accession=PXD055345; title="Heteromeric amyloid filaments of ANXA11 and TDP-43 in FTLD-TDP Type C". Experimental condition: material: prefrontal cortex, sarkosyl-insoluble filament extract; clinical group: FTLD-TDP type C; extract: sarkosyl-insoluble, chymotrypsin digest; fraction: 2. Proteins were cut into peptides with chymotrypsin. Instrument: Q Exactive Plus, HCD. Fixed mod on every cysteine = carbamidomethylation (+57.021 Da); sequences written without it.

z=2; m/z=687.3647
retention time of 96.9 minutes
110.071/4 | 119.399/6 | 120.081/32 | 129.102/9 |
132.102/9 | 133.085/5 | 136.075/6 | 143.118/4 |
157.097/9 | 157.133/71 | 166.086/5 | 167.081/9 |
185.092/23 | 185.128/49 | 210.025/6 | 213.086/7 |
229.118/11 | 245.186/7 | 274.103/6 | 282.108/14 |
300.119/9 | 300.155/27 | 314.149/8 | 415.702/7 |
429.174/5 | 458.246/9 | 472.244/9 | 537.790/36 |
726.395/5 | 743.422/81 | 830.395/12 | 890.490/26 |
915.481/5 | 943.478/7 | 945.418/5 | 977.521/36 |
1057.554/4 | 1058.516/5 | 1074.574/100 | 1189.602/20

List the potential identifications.
* ALDPSFPRMNLL (prob. 0.99)

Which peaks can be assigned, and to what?
y_1 (132.10); y_2 (245.19); y_6 (743.42); y_7 (890.49); y_8 (977.52); y_9 (1074.57); y_9²⁺ (537.79); y_10 (1189.60); b_2 (185.13); b_3 (300.16); y_6-NH3 (726.40); y_9-NH3 (1057.55); a_2 (157.13); int(PS-CO) (157.10); int(PS-H2O) (167.08); int(PS) (185.09); int(DP) (213.09); int(LD) (229.12); int(DPS-H2O) (282.11); int(DPS) (300.12); imm. F (120.08)

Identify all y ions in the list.
y1, y2, y6, y7, y8, y9 and y10.